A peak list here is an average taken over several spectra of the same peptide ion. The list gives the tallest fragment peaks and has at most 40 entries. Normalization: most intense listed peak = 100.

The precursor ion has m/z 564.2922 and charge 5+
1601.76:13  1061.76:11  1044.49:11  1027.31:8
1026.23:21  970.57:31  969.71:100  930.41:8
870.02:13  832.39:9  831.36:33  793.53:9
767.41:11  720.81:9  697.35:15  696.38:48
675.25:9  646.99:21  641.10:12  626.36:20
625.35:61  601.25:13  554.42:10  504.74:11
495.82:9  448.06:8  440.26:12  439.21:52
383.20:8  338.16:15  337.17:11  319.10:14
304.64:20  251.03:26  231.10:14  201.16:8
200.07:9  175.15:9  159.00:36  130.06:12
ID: AKHPLFVTNVDDTRLDDIAAWTYR [99%]
Modifications: none
Molecular formula: C127H193N35O38
Backbone bonds with an ion: 13 of 23
Source protein: NADH-quinone oxidoreductase subunit G (nuoG, P33602)
Position in protein: 425-448
Taxon: Escherichia coli
Residues whose order the peaks leave open: A1-K2, P4-V7, D11-D17
Labelled peaks: 175.15 y1, 338.16 y2, 439.21 y3, 625.35 y4, 696.38 y5, 767.41 y6, 200.07 b2, 337.17 b3, 793.53 b7, 448.06 b8++, 504.74 b9++, 554.42 b10++, 969.71 b17++, 646.99 b17+++, 1026.23 b18++, 1061.76 b19++, 495.82 b9-H2O++, 159.00 imm(W), 440.26 y3 iso1, 626.36 y4 iso1, 697.35 y5 iso1

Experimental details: Sample origin: Escherichia coli. Peptide fragmentation: HCD. Fragment tolerance: 0.5 m/z.